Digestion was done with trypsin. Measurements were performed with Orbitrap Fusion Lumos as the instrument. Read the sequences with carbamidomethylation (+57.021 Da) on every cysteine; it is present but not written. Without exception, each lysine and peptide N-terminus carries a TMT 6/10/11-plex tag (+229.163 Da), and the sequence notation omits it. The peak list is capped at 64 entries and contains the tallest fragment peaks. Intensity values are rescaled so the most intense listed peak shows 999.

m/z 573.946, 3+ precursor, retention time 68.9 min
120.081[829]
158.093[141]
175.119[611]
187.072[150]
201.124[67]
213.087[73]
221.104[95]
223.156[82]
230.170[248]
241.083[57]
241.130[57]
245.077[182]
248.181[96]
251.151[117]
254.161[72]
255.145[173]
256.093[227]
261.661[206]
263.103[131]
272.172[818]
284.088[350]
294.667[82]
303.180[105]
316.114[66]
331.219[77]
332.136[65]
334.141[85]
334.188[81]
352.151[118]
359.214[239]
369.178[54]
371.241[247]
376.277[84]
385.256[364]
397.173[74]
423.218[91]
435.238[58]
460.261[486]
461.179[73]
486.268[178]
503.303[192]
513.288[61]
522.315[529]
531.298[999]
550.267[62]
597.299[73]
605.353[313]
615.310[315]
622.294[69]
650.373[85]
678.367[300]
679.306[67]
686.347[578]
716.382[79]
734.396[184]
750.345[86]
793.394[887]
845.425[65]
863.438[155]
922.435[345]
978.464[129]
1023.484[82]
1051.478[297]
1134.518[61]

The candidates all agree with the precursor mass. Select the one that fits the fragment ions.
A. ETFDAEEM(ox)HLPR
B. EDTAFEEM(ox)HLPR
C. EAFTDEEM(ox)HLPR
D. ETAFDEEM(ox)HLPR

D, sequence ETAFDEEM(ox)HLPR. b and y ions with a match: 10 for A, 9 for B, 10 for C and 12 for D.

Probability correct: 0.99
What each peak is: 120.081 [F immonium], 158.093 [y1-NH3], 175.119 [y1], 223.156 [HL-CO internal], 230.170 [tag ion], 245.077 [DE internal], 251.151 [HL internal], 254.161 [y2-H2O], 255.145 [y2-NH3], 261.661 [y4^2+], 263.103 [FD internal], 272.172 [y2], 331.219 [a1], 334.141 [AFD internal], 359.214 [b1], 385.256 [y3], 460.261 [b2], 503.303 [a3], 513.288 [b3-H2O], 522.315 [y4], 531.298 [b3], 605.353 [y5-CH4SO], 650.373 [a4], 678.367 [b4], 734.396 [y6-CH4SO], 793.394 [b5], 863.438 [y7-CH4SO], 922.435 [b6], 978.464 [y8-CH4SO], 1023.484 [a7], 1051.478 [b7], 1134.518 [b8-CH4SO]